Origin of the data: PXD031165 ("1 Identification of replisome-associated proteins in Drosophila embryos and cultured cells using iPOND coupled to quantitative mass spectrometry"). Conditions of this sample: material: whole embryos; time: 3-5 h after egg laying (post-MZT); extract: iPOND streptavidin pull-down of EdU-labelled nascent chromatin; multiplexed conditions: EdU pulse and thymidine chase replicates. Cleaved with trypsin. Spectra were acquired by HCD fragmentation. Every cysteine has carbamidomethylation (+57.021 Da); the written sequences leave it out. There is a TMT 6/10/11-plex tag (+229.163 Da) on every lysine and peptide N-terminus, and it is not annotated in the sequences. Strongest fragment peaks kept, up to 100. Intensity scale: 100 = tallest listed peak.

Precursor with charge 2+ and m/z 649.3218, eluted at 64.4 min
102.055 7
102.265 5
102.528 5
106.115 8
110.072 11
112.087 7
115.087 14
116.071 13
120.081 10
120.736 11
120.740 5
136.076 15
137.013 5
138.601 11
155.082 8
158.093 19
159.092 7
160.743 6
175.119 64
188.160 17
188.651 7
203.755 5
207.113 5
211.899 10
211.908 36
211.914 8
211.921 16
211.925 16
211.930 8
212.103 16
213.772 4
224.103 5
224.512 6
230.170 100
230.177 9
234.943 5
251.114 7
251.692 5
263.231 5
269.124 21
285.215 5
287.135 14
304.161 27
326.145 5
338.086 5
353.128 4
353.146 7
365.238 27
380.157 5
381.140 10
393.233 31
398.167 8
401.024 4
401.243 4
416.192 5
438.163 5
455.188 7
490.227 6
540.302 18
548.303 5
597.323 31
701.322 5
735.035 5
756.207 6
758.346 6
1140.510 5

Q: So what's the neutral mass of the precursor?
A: Computed: 1296.629 Da. Method: (m/z − 1.00728) × 2.

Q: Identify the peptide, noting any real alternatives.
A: YFGPNGEER, probability 99%

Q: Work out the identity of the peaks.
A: 175.119 = y1, 304.161 = y2, 490.227 = y4, 701.322 = y6, 758.346 = y7, 393.233 = b1, 540.302 = b2, 597.323 = b3, 158.093 = y1-NH3, 287.135 = y2-NH3, 365.238 = a1, 269.124 = int GPN, 326.145 = int GPNG, 398.167 = int PNGE, 416.192 = int FGPN, 102.055 = immonium E, 112.087 = immonium R-NH3, 120.081 = immonium F, 136.076 = immonium Y, 230.170 = cleaved tag

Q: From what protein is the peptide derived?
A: Puromycin-sensitive aminopeptidase (Psa-RC, E8NH92), residues 329 to 337; it is shared, with other genes numbering 2.